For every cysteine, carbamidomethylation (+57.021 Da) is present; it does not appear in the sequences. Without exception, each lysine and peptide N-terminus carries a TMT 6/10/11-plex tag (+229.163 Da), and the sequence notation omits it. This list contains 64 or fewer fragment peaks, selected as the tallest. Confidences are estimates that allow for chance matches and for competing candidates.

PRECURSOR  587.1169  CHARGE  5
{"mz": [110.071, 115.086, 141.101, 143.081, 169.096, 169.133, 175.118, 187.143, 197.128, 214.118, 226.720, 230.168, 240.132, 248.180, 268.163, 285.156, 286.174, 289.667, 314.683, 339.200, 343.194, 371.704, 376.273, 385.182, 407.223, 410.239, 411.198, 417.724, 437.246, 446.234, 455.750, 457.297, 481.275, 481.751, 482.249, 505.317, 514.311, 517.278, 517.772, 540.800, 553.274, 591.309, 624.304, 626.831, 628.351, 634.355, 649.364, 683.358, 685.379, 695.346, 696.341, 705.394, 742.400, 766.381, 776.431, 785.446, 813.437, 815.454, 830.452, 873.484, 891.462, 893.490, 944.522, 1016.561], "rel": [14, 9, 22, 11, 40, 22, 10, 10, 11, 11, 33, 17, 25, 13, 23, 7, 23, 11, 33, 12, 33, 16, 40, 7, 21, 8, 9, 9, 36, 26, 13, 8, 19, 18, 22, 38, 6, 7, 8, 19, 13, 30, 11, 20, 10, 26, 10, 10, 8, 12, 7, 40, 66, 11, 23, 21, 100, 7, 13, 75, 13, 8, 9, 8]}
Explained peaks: 376.273 -> y1, 505.317 -> y2, 634.355 -> y3, 705.394 -> y4, 776.431 -> y5, 873.484 -> y6, 437.246 -> y6(2+), 944.522 -> y7, 457.297 -> b3, 514.311 -> b4, 685.379 -> b7, 742.400 -> b8, 813.437 -> b9, 785.446 -> a9, 214.118 -> internal AAA, 240.132 -> internal AAP, 268.163 -> internal APV, 285.156 -> internal AAAA, 339.200 -> internal APVA, 410.239 -> internal PVAAA, 411.198 -> internal PAAGGG, 481.275 -> internal PVAAAA, 230.168 -> whole tag
Peptide call: VGAGGGGGAPVAAAAPAAGGGAAAAAPAAEEK (very likely)
Mods: only the fixed ones; Molecular formula: C120[13C]8H209N35[15N]2O41; Calculated mass: 2930.5616 Da; Precursor mass error: -4.6 ppm; Share of listed intensity explained: 49%; Bonds covered: 12 of 31; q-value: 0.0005; Neutral mass: 2930.548 Da; Cleavage: one end was not made by the enzyme

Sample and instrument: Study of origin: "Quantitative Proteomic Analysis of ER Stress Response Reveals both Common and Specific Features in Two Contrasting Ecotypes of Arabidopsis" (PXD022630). Sample organism: Arabidopsis thaliana. The sample: material: whole seedlings. Proteolysis: trypsin. MS instrument: Q Exactive | fragmentation: HCD.